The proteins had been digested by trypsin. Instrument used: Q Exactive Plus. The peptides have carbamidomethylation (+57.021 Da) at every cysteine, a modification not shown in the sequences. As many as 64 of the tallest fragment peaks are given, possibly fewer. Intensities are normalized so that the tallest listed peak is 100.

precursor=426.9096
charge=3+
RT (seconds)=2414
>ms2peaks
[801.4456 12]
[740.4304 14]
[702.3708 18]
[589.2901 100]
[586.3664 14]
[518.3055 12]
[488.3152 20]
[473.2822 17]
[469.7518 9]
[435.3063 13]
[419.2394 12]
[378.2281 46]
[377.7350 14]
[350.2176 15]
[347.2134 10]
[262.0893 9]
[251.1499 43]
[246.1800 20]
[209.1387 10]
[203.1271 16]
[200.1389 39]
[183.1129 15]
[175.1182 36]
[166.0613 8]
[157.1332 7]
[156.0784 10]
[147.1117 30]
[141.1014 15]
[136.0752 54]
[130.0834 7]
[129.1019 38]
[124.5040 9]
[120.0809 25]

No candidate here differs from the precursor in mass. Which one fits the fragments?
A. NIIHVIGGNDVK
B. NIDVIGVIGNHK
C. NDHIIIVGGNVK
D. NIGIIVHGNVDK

A - NIIHVIGGNDVK.

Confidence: 0.99
Assignments:
589.2901: y6
200.1389: a2
129.1019: y1-H2O
147.1117: y1
246.1800: y2
702.3708: y7
350.2176: IHV internal
801.4456: y8
469.7518: y9 2+
130.0834: y1-NH3